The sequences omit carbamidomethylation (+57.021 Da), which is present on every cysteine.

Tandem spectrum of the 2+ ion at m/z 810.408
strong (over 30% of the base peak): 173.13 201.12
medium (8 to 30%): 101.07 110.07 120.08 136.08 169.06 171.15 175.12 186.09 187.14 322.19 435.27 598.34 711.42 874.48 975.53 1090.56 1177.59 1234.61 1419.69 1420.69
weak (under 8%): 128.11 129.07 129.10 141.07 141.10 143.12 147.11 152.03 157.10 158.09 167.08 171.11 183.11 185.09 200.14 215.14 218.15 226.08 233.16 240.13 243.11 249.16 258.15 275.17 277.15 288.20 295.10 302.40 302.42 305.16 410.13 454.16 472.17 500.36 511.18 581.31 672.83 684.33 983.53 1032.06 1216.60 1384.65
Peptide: TVGQGSDTYIYIFR (99%)
Mods: none; Elemental formula: C74H110N18O23; Theoretical neutral mass: 1618.7991 Da; Intensity explained: 78%; Bonds covered: 12 of 13; Protein match: Cation-dependent mannose-6-phosphate receptor (M6PR, P20645); Location: 63-76; Protein's organism: Homo sapiens; Precursor neutral mass: 1618.801 Da; Specificity: one end was not made by the enzyme; Stretches of unproven order: T1-V2
Peak labels: {"a2+": 173.13, "b2+": 201.12, "y10+": 1234.61, "y4+": 598.34, "y2+": 322.19, "y1+": 175.12, "int GQ": 186.09, "imm(Q)": 101.07, "y7+": 975.53, "y5+": 711.42, "y6+": 874.48, "y12+ M+1": 1420.69, "y12+": 1419.69, "y3+": 435.27, "imm(Y)": 136.08, "imm(F)": 120.08, "y8+": 1090.56, "y9+": 1177.59, "int VG-CO": 129.10, "int GQG": 243.11, "b3+": 258.15, "b3-H2O+": 240.13, "y11-H2O++": 672.83, "int VG": 157.10, "y1-NH3+": 158.09, "y2-NH3+": 305.16, "b2-H2O+": 183.11, "int YI": 277.15, "int YI-CO": 249.16, "y10-H2O+": 1216.60, "y4-NH3+": 581.31}

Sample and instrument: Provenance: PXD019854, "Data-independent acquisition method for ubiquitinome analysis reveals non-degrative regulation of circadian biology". Sampled organism(s): Homo sapiens. Proteins were digested with trypsin. Acquisition: HCD on Q Exactive.